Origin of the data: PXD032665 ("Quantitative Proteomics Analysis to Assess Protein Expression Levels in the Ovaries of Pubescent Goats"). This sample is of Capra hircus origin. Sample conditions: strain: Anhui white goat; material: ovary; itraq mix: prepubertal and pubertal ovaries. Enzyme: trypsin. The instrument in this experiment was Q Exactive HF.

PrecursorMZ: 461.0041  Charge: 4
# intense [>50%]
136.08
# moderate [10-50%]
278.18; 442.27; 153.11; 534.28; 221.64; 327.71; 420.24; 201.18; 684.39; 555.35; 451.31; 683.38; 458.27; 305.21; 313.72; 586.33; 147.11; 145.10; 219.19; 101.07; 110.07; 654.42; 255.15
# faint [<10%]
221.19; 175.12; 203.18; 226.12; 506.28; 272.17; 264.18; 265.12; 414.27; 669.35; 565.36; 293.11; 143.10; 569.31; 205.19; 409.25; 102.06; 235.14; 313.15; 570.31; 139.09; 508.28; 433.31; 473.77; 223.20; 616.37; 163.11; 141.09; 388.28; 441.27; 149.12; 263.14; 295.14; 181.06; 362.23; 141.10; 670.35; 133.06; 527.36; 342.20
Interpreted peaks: 136.08 imm Y | 278.18 b2^2+ | 442.27 b1 | 221.64 b1^2+ | 327.71 b3^2+ | 555.35 b2 | 451.31 y1 | 305.21 intact tag | 101.07 imm Q | 110.07 imm H | 654.42 b3 | 265.12 internal YE-CO | 414.27 a1 | 565.36 y2 | 293.11 internal YE | 409.25 b4^2+ | 102.06 imm E | 508.28 b6-H2O^2+ | 433.31 y1-H2O | 473.77 b5^2+ | 527.36 a2
Candidates, best first: {"[+304.2054]-HLVYESDQNK[+304.2054]": "very strong"}
Modified residues: an iTRAQ 8-plex tag on the N-terminus and an iTRAQ 8-plex tag on K10; Precursor error: -3.7 ppm; Explained intensity: 49%; Backbone bonds with an ion: 7 of 9; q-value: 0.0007; Precursor neutral mass: 1839.987 Da; Stretches of unproven order: S6-Q8